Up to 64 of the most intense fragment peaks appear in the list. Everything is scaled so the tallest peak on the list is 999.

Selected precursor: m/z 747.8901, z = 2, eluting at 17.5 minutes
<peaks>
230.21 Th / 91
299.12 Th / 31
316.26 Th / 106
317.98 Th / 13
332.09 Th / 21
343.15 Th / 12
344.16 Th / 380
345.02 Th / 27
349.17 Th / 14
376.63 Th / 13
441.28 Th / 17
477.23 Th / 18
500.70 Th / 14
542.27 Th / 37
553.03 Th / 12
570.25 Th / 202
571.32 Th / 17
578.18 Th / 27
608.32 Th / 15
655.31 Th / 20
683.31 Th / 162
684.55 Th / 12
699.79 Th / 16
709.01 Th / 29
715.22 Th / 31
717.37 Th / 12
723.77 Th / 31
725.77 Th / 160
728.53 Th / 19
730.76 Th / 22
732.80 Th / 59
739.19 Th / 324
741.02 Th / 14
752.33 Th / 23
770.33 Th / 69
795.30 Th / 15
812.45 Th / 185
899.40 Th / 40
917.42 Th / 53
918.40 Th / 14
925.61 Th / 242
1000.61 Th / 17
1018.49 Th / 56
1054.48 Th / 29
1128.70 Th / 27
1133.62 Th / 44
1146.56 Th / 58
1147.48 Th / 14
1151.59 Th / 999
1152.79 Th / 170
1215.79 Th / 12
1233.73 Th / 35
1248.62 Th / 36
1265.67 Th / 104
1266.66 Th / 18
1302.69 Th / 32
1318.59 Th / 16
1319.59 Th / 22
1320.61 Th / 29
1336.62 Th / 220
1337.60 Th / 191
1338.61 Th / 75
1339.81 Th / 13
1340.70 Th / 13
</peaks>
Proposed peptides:
  (+229.16)-NPEISFTQSSR (prob. 99%)
Monoisotopic mass: 1493.7677 Da | Backbone bonds with an ion: 10 of 10 | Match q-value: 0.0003 | Protein: Histone-lysine N-methyltransferase SETD2 (SETD2, Q9BYW2) | Residues: 1140-1150 | Organism: Homo sapiens | Residues the ladder does not order: none
Peak labels: {"a1": 316.26, "y3-17": 332.09, "b1": 344.16, "y3": 349.17, "y4": 477.23, "a3": 542.27, "b3": 570.25, "b3 isotope": 571.32, "y5": 578.18, "a4": 655.31, "b4": 683.31, "parent-18^2": 739.19, "b5-18": 752.33, "b5": 770.33, "y7": 812.45, "b6-18": 899.40, "b6": 917.42, "b6 isotope": 918.40, "y8": 925.61, "b7": 1018.49, "y9": 1054.48, "y10-18": 1133.62, "b8": 1146.56, "b8 isotope": 1147.48, "y10": 1151.59, "y10 isotope": 1152.79, "b9": 1233.73, "b10-18": 1302.69, "b10": 1320.61}

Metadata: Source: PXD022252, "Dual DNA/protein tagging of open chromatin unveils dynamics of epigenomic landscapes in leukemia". Sample organism: Homo sapiens. Conditions of this sample: material: nuclear lysate; extract: streptavidin enrichment of biotin-tagged chromatin proteins. Digest: trypsin. Spectra were acquired by CID fragmentation; the instrument was LTQ Orbitrap. Fragments were measured at unit resolution, so match them within 0.5 m/z.